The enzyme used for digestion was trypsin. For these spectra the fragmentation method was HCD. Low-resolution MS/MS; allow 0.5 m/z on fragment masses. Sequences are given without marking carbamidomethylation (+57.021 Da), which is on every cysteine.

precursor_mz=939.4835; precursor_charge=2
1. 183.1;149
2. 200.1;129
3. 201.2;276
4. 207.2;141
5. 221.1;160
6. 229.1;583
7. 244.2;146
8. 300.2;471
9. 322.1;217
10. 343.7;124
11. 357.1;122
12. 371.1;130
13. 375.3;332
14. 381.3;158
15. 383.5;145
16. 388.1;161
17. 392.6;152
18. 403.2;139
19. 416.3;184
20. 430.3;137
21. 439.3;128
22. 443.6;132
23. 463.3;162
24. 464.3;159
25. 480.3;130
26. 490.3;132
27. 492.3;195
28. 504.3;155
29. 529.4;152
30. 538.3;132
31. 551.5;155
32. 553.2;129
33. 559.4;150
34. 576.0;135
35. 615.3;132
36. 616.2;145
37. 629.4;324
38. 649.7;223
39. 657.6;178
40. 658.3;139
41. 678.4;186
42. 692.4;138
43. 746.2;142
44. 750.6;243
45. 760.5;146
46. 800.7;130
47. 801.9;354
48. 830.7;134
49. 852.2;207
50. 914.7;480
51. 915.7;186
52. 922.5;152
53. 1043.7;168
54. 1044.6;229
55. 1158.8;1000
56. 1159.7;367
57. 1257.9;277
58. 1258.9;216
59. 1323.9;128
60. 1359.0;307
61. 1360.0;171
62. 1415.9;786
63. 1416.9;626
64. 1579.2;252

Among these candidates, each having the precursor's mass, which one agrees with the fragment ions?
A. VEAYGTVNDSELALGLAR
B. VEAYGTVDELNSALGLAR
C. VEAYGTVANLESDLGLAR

B fits best. Matched fragment ions of the b and y series: 12 for A, 14 for B and 11 for C.

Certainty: 99%
What each peak is:
201.2 a2
229.1 b2
300.2 b3
416.3 y4
463.3 b4
492.3 a5
529.4 y5
629.4 y12²⁺
692.4 a7
801.9 y8
914.7 y9
915.7 y9+i
1043.7 y10
1158.8 y11
1159.7 y11+i
1257.9 y12
1258.9 y12+i
1359.0 y13
1360.0 y13+i
1415.9 y14
1416.9 y14+i